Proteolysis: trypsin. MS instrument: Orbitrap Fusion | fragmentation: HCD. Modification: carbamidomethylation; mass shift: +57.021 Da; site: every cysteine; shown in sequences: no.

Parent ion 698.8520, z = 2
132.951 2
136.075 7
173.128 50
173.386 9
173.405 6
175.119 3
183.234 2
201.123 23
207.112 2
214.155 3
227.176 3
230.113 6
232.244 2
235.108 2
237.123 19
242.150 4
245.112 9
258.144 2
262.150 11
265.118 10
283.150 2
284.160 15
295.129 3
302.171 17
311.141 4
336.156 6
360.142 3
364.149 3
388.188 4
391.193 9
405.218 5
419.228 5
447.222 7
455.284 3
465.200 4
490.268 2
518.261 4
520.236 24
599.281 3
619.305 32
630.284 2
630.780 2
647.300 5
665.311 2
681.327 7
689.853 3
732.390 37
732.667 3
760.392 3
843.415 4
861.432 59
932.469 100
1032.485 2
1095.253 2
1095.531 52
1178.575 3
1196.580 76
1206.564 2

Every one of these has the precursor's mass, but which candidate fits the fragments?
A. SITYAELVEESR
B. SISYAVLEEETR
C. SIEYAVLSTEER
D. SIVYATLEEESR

(A)
Matched b and y ions by option: 13 for A, 3 for B, 3 for C and 6 for D.

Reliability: very high, 99%
Fragment assignments: imm. Y at 136.075, a2 at 173.128, y1 at 175.119, b2 at 201.123, YA-CO internal at 207.112, YA internal at 235.108, TY-CO internal at 237.123, y2 at 262.150, TY internal at 265.118, b3-H2O at 284.160, b3 at 302.171, TYA internal at 336.156, YAE internal at 364.149, y3 at 391.193, b4-H2O at 447.222, TYAE internal at 465.200, b5-H2O at 518.261, y4 at 520.236, y5 at 619.305, b6-H2O at 647.300, b6 at 665.311, p-H2O²⁺ at 689.853, y6 at 732.390, b7-H2O at 760.392, y7-H2O at 843.415, y7 at 861.432, y8 at 932.469, y9 at 1095.531, y10-H2O at 1178.575, y10 at 1196.580